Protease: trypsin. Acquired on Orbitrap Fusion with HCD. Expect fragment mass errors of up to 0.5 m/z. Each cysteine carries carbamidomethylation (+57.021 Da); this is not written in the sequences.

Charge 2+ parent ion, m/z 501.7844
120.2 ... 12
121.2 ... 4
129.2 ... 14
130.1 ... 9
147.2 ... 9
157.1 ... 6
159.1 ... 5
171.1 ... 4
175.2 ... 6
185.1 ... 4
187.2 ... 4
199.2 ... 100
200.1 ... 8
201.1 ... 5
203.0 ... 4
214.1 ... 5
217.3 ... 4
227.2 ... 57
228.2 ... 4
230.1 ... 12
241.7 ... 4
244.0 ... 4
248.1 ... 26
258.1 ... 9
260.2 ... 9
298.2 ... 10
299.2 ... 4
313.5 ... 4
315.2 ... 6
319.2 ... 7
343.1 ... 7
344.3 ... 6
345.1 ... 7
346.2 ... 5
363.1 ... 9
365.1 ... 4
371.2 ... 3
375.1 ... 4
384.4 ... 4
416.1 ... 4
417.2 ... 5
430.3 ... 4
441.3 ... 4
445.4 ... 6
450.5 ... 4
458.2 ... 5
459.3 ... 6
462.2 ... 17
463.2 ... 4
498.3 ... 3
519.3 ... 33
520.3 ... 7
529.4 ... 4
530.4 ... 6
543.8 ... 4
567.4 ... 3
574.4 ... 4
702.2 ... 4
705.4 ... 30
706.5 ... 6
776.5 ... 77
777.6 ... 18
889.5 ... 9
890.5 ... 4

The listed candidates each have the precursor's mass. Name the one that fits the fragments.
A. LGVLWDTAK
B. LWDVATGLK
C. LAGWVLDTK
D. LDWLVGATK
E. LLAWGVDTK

Which one? E, LLAWGVDTK. Matched ions (b and y): 7 for A, 4 for B, 7 for C, 5 for D and 12 for E.

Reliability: 99%
Ion assignments:
| m/z | ion |
|---|---|
| 129.2 | y1-H2O |
| 147.2 | y1 |
| 159.1 | W immonium |
| 199.2 | a2 |
| 227.2 | b2 |
| 230.1 | y2-H2O |
| 248.1 | y2 |
| 260.2 | y5++ |
| 298.2 | b3 |
| 363.1 | y3 |
| 462.2 | y4 |
| 463.2 | y4 isotope |
| 519.3 | y5 |
| 520.3 | y5 isotope |
| 705.4 | y6 |
| 706.5 | y6 isotope |
| 776.5 | y7 |
| 777.6 | y7 isotope |
| 889.5 | y8 |
| 890.5 | y8 isotope |